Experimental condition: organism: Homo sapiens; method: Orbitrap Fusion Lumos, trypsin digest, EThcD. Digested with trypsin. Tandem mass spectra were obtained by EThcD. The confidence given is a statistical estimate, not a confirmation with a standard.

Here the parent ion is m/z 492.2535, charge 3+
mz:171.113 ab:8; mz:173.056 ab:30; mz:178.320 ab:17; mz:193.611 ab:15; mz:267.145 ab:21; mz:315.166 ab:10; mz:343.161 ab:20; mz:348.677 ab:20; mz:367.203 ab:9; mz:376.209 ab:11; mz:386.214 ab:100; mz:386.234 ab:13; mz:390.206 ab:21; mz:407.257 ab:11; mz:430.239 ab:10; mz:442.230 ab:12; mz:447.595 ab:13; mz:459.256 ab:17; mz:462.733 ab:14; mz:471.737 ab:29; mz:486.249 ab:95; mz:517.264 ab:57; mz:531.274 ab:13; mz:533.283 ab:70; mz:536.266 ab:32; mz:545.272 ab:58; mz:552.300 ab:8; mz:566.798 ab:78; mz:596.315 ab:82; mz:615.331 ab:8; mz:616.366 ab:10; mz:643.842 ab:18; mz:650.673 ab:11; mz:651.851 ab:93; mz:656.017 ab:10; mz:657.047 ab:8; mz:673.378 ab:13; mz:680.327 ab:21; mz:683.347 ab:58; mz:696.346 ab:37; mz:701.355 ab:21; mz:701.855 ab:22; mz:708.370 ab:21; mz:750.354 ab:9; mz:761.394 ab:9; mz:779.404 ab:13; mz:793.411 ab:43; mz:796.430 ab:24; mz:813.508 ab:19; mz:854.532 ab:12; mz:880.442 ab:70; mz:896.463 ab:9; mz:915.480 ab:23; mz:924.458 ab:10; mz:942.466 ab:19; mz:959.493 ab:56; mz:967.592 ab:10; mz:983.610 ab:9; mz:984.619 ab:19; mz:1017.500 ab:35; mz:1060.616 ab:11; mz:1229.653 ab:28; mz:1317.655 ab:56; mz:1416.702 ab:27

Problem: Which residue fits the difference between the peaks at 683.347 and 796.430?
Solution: The two peaks differ by 113.083; this matches leucine or isoleucine (L/I), residue mass 113.084.

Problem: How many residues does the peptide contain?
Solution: 13 residues.

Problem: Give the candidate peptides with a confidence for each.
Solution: GDGLVHSLYFPNR (confident)

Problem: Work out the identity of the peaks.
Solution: [(386.214, "y3"), (193.611, "y3²⁺"), (533.283, "y4"), (267.145, "y4²⁺"), (696.346, "y5"), (348.677, "y5²⁺"), (896.463, "y7"), (566.798, "y9²⁺"), (651.851, "y11²⁺"), (517.264, "z4"), (680.327, "z5"), (793.411, "z6"), (880.442, "z7"), (1017.500, "z8"), (1229.653, "z10"), (615.331, "z10²⁺"), (643.842, "z11²⁺"), (701.355, "z12²⁺"), (173.056, "b2"), (343.161, "b4"), (442.230, "b5"), (779.404, "b8"), (390.206, "b8²⁺"), (942.466, "b9"), (471.737, "b9²⁺"), (545.272, "b10²⁺"), (459.256, "c5"), (596.315, "c6"), (683.347, "c7"), (796.430, "c8"), (959.493, "c9"), (1317.655, "c12"), (761.394, "b8-H2O"), (924.458, "b9-H2O"), (462.733, "b9-H2O²⁺"), (536.266, "b10-H2O²⁺"), (315.166, "a4"), (486.249, "precursor-H2O³⁺"), (171.113, "internal-GL"), (701.855, "z12²⁺ M+1")]